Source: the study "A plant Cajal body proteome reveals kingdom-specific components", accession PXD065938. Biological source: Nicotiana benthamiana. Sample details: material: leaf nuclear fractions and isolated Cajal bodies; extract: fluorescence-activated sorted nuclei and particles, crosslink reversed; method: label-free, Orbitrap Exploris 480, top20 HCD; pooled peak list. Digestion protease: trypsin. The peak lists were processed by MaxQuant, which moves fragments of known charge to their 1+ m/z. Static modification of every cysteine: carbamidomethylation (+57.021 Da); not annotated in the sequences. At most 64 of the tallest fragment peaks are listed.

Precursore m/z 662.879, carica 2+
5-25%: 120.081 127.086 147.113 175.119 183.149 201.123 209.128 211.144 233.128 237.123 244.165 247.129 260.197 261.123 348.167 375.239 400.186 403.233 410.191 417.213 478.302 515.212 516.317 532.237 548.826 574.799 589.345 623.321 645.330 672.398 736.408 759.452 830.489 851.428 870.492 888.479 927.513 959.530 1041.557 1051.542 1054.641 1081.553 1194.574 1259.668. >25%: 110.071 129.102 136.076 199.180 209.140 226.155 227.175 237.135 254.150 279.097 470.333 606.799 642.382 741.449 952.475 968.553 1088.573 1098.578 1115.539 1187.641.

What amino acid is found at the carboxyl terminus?
Lysine, K.

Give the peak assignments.
129.102 = y1-H2O | 147.113 = y1 | 199.180 = a2 | 227.175 = b2 | 260.197 = y2 | 470.333 = y4 | 642.382 = y6 | 741.449 = y7 | 870.492 = y8 | 927.513 = y9 | 952.475 = b10 | 1041.557 = y10 | 1081.553 = y11-NH3 | 1098.578 = y11

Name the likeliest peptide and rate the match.
1. LLGNGEVGDPIIK: very high

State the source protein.
AT-rich interactive domain-containing protein 5-like (LOC104226122, A0A1U7WCD3, Nicotiana sylvestris), residues 39 to 51; the same sequence is also encoded elsewhere (other genes: 2).